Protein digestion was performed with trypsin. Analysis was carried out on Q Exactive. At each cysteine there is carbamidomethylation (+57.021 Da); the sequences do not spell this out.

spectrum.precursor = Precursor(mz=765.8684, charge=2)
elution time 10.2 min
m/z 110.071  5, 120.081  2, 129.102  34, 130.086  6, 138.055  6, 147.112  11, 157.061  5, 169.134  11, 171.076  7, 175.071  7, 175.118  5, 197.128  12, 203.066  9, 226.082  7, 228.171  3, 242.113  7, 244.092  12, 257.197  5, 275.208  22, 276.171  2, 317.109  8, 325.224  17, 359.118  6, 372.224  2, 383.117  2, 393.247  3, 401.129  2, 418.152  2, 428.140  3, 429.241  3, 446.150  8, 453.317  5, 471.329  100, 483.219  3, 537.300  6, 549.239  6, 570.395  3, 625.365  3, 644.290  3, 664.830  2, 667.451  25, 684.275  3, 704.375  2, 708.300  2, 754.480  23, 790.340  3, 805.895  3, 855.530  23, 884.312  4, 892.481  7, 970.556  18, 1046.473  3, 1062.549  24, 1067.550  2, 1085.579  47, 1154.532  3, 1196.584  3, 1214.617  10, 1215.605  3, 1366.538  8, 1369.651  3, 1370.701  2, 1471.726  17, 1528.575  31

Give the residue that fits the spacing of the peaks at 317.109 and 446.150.
The separation is 129.041, consistent with glutamate (E) at residue mass 129.043.

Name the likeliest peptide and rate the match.
SDNEDDTSPVPVKK
Confidence in the match: 99%

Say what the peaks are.
147.11,y1 +K
275.21,y2 +K
471.33,y4 +PV
570.40,y5 +V
667.45,y6 +P
754.48,y7 +S
855.53,y8 +T
970.56,y9 +D
1085.58,y10 +D
1214.62,y11 +E
664.83,y12²⁺ +N
203.07,b2 +SD
317.11,b3 +N
446.15,b4 +E
129.10,y1-H2O
130.09,y1-NH3
257.20,y2-H2O
453.32,y4-H2O
428.14,b4-H2O
175.07,a2
169.13,int PV-CO
197.13,int PV
226.08,int NE-H2O
228.17,int VK
244.09,int NE
325.22,int PVK
359.12,int DNE
393.25,int PVPV

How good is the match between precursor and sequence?
Theoretical m/z = 765.8677, thus error = +0.9 ppm.

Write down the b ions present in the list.
b2, b3 and b4.

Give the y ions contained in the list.
y1, y2, y4, y5, y6, y7, y8, y9, y10, y11 and y12.

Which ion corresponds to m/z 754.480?
Assignment for m/z 754.480: y7, i.e. the last 7 residues (SPVPVKK), charge 1+.